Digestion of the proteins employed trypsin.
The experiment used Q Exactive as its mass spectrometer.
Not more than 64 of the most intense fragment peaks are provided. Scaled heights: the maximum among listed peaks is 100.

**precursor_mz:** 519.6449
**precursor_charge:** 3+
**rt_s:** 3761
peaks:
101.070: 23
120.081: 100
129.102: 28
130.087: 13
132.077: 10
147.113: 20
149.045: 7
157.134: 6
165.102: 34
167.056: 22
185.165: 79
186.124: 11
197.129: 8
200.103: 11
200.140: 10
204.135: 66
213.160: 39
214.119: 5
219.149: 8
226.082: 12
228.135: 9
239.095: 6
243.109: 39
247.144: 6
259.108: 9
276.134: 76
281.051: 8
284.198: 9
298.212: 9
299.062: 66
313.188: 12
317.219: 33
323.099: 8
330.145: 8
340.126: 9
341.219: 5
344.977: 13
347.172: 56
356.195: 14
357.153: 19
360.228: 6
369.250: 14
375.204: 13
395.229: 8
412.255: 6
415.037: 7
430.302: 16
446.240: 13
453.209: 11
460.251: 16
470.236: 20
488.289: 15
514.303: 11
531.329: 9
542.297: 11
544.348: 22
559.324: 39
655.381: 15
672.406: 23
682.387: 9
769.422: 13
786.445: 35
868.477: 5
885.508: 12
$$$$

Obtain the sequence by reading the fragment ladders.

The uncharged mass of the precursor at m/z 519.6449 (3+) is 1555.913 Da.

y series, C-terminal end first, starting from the mass of water plus a proton (19.018):
y1 147.113: +128.095 = K
y2 204.135: +57.022 = G
y3 317.219: +113.084 = L/I
y4 430.302: +113.083 = L/I
y5 544.348: +114.046 = N
y7 786.445: +242.097 = possibly N + Q (order not shown)
MH+ - last y ion: 770.48 = an unresolved gap

Stepping through the b ions from the N-terminus, beginning from a proton (1.007):
b2 213.160: +212.153 = possibly L/I + V (order not shown)
b3 360.228: +147.068 = F
b4 488.289: +128.061 = Q
b5 559.324: +71.035 = A
b6 672.406: +113.082 = L/I

Joining the ladders at b 672.406 and y 786.445: 99.08 = V

That gives [212.153 Da]FQALV[242.097 Da]NLLGK; these steps do not settle the rest. Each L may be isoleucine.

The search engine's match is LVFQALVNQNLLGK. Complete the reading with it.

212.153 = LV (calculated 212.152)
242.097 = NQ (calculated 242.102)
Its calculated mass is 1555.909 Da, and the precursor gives 1555.913.

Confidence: firm
Labelled peaks:
147.11 → y1
204.14 → y2
317.22 → y3
430.30 → y4
544.35 → y5
786.45 → y7
213.16 → b2
360.23 → b3
488.29 → b4
559.32 → b5
672.41 → b6
129.10 → y1-H2O
130.09 → y1-NH3
186.12 → y2-H2O
769.42 → y7-NH3
542.30 → b5-NH3
655.38 → b6-NH3
185.17 → a2
531.33 → a5
200.10 → internal QA
200.14 → internal NL-CO
214.12 → internal VN
219.15 → internal VF-CO
228.14 → internal NL
243.11 → internal NQ
247.14 → internal VF
276.13 → internal FQ
284.20 → internal ALV
313.19 → internal QAL
341.22 → internal NLL
347.17 → internal FQA
356.20 → internal QNL
357.15 → internal NQN
375.20 → internal VFQ
412.26 → internal QALV
446.24 → internal VFQA
470.24 → internal NQNL
101.07 → immonium Q
120.08 → immonium F